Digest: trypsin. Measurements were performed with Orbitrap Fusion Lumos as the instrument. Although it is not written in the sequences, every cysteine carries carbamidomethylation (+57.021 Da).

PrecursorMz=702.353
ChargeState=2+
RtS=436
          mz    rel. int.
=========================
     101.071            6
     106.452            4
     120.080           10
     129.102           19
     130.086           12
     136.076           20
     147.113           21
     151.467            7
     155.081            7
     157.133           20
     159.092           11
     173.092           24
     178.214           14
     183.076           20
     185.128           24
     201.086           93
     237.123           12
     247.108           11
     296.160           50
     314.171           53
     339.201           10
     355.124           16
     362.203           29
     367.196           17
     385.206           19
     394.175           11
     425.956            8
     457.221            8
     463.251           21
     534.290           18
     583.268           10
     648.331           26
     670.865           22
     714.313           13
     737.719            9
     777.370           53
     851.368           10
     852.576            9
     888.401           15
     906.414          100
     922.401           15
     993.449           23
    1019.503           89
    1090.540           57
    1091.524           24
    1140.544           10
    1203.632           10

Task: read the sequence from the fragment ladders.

Precursor m/z 702.353 at 2+ works out to 1402.691 Da neutral mass.

y ions in order from the C-terminus, measured from water plus a proton (19.018):
y1 147.113: +128.095 = K
y3 362.203: +215.090 = tentatively N + T, or Q + S, order unknown
y4 463.251: +101.048 = T
y5 534.290: +71.039 = A
y6 648.331: +114.041 = N
y7 777.370: +129.039 = E
y8 906.414: +129.044 = E
y9 1019.503: +113.089 = L/I
y10 1090.540: +71.037 = A
y11 1203.632: +113.092 = L/I
Gap from the last y ion to MH+: 200.07 = tentatively A + E, order unknown

b ions, from the N-terminus, starting at a proton (1.007):
b2 201.086: +200.079 = tentatively A + E, order unknown
b3 314.171: +113.085 = L/I
b4 385.206: +71.035 = A

What the steps support is (200.079 Da)LALEENAT(215.090 Da)K; they leave the rest open. Mass does not tell L from I, so L stands for either.

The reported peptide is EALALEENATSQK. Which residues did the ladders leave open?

200.079 = EA (calculated 200.080)
215.090 = SQ (calculated 215.091)
Its calculated mass is 1402.694 Da, and the precursor gives 1402.691.

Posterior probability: 99%
Annotation: 101.07 is Imm-Q | 129.10 is y1-H2O | 130.09 is y1-NH3 | 147.11 is y1 | 157.13 is AL-CO internal | 173.09 is a2 | 183.08 is b2-H2O | 185.13 is AL internal | 201.09 is b2 | 296.16 is b3-H2O | 314.17 is b3 | 362.20 is y3 | 367.20 is b4-H2O | 385.21 is b4 | 463.25 is y4 | 534.29 is y5 | 648.33 is y6 | 777.37 is y7 | 888.40 is y8-H2O | 906.41 is y8 | 1019.50 is y9 | 1090.54 is y10 | 1203.63 is y11